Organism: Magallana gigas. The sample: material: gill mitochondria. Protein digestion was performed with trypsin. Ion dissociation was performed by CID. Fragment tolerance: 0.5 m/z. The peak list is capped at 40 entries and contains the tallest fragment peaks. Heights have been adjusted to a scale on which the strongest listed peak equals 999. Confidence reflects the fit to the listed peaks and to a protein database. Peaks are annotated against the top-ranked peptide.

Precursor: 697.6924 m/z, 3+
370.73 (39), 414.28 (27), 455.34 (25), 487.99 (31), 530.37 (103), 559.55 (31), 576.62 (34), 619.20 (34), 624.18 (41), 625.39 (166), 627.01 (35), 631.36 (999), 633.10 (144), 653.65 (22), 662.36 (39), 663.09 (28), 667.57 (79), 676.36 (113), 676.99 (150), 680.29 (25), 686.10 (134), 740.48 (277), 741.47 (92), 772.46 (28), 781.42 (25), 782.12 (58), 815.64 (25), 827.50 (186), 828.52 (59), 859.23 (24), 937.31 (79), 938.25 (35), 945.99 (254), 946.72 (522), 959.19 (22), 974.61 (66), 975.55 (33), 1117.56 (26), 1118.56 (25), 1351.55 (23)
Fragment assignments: 530.37 [y4+], 740.48 [y6+], 370.73 [y6++], 827.50 [y7+], 414.28 [y7++], 974.61 [y8+], 487.99 [y8++], 662.36 [y10++], 945.99 [y15++], 631.36 [y15+++], 1117.56 [b9+], 559.55 [b9++], 633.10 [b10++], 1351.55 [b11+], 676.36 [b11++], 781.42 [b13++], 959.19 [b16++], 667.57 [b11-H2O++], 772.46 [b13-H2O++], 741.47 [y6+ iso1], 828.52 [y7+ iso1], 975.55 [y8+ iso1]
Peptide call: VTPQKVDWYFSPLPEER (confidence 99%)
Modifications: none | Formula: C98H143N23O28 | Monoisotopic mass: 2090.0473 Da | Mass error: +3.9 ppm | Intensity explained: 65% | Measured neutral mass: 2090.055 Da